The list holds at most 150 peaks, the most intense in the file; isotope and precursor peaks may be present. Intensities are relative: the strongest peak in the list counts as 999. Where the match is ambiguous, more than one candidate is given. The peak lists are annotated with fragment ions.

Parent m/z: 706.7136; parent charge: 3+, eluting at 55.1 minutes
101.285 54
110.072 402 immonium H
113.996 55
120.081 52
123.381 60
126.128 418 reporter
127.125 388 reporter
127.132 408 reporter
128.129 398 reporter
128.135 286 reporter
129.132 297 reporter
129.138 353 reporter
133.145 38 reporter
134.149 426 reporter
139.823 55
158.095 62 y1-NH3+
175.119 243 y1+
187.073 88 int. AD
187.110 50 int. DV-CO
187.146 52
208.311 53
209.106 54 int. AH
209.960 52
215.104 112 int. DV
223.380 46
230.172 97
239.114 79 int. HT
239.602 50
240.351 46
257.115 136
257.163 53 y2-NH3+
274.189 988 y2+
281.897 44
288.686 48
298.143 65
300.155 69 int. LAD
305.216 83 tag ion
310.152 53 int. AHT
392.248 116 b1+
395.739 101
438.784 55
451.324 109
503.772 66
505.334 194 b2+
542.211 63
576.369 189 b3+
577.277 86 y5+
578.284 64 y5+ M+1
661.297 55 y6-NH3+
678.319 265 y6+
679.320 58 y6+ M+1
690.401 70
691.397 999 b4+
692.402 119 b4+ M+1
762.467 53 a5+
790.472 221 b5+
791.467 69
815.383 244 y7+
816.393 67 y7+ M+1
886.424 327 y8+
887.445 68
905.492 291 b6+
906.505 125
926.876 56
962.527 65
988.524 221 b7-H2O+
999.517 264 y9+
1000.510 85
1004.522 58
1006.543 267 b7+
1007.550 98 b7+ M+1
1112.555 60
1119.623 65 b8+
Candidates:
- [TMTpro]-SLADVDTILAHTMGDVR	very high, 99%
Mods: a TMTpro tag on the N-terminus; Formula: C84[13C]7H153N23[15N]2O30S; Calculated monoisotopic mass: 2117.1111 Da; Precursor error: +3.7 ppm; Share of listed intensity explained: 83%; Bond coverage: 14 of 16; Protein match: Laminin subunit beta-2 (Lamb2, Q61292); Protein positions: 1566-1582; Taxon: Mus musculus; Measured neutral mass: 2117.119 Da

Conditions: The analysed material came from Mus musculus. Conditions of this sample: material: medial prefrontal cortex. The enzyme used for digestion was trypsin. The mass spectrometer was Orbitrap Fusion Lumos.